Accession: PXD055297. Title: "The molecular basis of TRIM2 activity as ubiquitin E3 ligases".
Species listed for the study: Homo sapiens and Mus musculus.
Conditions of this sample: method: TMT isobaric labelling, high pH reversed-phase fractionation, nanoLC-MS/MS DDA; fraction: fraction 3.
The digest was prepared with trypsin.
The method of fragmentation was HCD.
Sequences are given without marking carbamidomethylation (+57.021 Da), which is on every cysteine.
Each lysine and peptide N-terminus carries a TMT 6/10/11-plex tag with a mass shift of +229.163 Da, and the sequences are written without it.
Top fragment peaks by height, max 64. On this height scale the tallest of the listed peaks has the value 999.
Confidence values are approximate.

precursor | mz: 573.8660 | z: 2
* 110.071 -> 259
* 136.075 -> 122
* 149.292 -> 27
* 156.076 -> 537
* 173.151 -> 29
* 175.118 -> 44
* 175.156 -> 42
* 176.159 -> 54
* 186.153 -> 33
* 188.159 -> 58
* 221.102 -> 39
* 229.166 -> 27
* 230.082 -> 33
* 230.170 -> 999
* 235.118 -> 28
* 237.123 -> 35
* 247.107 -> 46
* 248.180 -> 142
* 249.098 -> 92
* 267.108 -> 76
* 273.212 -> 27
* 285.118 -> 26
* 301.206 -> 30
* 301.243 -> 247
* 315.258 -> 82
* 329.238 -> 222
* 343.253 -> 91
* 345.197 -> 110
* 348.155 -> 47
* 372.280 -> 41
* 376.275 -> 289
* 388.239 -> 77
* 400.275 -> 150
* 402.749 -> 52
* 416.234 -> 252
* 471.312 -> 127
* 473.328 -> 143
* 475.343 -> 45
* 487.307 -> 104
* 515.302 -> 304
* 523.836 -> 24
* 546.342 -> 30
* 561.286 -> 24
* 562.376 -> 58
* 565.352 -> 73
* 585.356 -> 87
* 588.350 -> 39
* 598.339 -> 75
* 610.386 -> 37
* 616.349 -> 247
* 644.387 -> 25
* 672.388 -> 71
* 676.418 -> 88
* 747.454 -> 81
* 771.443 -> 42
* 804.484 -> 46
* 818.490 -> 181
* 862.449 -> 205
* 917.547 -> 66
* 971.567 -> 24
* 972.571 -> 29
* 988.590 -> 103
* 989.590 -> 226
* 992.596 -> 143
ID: VAANSVK
Est. probability: 99%
Elemental formula: C45[13C]8H93N11[15N]2O14 | Mass error: +0.0 ppm | Matched intensity: 38% | Source protein: Myb-binding protein 1A (Mybbp1a, Q7TPV4) | Taxon: Mus musculus | Precursor neutral mass: 1145.717 Da
Ion assignments:
230.170: whole tag
301.243: a1
329.238: b1
372.280: a2
376.275: y1
400.275: b2
471.312: b3
475.343: y2
562.376: y3
565.352: precursor-NH3++
585.356: b4
672.388: b5
676.418: y4
747.454: y5
818.490: y6